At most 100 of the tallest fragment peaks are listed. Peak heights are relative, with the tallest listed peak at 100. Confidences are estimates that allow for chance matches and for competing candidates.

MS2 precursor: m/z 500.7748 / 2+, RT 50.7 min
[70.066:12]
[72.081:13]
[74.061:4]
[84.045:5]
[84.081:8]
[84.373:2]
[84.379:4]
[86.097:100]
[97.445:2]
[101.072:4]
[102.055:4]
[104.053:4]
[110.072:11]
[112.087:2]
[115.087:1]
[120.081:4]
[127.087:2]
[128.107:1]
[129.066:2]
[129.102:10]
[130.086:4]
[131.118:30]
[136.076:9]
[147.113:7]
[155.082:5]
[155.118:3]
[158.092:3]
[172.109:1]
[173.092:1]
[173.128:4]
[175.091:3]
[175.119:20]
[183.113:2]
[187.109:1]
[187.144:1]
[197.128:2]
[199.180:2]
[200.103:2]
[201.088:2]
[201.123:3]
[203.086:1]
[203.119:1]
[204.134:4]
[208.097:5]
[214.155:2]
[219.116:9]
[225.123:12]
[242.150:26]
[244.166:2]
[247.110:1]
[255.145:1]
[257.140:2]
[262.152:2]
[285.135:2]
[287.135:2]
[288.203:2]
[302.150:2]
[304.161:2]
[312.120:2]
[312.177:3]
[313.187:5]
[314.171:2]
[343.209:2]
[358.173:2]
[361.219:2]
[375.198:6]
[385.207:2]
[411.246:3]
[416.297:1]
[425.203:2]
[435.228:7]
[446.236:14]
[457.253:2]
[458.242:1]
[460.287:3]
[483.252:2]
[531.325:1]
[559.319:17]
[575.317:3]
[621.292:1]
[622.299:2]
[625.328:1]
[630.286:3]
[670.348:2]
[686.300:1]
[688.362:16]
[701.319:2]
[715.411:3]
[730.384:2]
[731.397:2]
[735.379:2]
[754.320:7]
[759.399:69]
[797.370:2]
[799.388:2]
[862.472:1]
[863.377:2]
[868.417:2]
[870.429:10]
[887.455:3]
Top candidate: LQAELAAER
How sure: very high
Not ruled out: -
PTMs: none; Monoisotopic mass: 999.5349 Da; Precursor error: +0.1 ppm; Explained intensity: 58%; Backbone bonds with an ion: 8 of 8; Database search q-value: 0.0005; Source protein: Leucine zipper putative tumor suppressor 3 (Lzts3, A2AHG0); Position in protein: 607-615; Stretches of unproven order: none
Fragment ions: 84.045: imm E-H2O, 86.097: imm L/I, 101.072: imm Q, 102.055: imm E, 112.087: imm R-NH3, 158.092: y1-NH3, 172.109: int QA-CO, 173.092: int AE-CO, 175.119: y1, 200.103: int QA, 201.088: int AE, 214.155: a2, 225.123: b2-NH3, 242.150: b2, 287.135: y2-NH3, 304.161: y2, 313.187: b3, 314.171: int AEL, 358.173: y3-NH3, 375.198: y3, 385.207: int AELA, 425.203: b4-NH3, 435.228: y8-H2O++, 446.236: y4, 559.319: y5, 670.348: y6-H2O, 688.362: y6, 759.399: y7, 870.429: y8-NH3, 887.455: y8

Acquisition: Sample organism: Mus musculus. The sample: material: whole brain lysate immunoprecipitate; treatment: anti-Gαo IP, GDP; dose: 100 µM nucleotide; extract: gel plug in-gel tryptic digest. Protein cleavage by trypsin. Setup: Q Exactive Plus, HCD.